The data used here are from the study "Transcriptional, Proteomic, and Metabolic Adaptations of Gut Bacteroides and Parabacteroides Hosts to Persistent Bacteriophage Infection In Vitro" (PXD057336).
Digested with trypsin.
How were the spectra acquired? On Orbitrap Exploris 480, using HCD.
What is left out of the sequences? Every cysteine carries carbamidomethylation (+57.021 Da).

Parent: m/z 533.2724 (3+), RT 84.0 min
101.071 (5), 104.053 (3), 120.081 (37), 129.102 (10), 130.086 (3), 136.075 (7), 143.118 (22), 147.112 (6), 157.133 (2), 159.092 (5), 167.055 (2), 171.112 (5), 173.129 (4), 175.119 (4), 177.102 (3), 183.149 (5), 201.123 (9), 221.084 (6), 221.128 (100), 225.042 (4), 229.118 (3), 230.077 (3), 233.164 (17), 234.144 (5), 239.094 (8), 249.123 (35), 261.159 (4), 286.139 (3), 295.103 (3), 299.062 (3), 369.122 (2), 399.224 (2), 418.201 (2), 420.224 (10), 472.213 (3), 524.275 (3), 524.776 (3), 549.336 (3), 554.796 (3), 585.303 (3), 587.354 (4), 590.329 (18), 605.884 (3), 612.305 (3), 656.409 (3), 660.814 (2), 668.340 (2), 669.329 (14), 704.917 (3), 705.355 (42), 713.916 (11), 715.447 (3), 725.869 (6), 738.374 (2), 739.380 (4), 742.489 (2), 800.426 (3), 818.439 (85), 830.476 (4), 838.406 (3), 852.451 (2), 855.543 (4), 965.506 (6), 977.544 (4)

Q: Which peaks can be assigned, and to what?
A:
104.053 → imm(M)
120.081 → imm(F)
175.119 → y1
233.164 → a2
261.159 → b2
472.213 → b4-H2O
554.796 → y9 2+
587.354 → y5
612.305 → y10 2+
660.814 → y11-NH3 2+
669.329 → y11 2+
715.447 → y6
725.869 → y12 2+
830.476 → y7
977.544 → y8

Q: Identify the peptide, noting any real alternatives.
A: FLNDMFDKGLIER
Reliability: high
Lower-ranked matches: nothing close
Probably co-isolated: TFIDGLWSK, charge 2, m/z 533.78; its peaks: y1 147.112, y2 234.144, b2 249.123, y3 420.224, y5 590.329, y6 705.355, y7 818.439, y8 965.506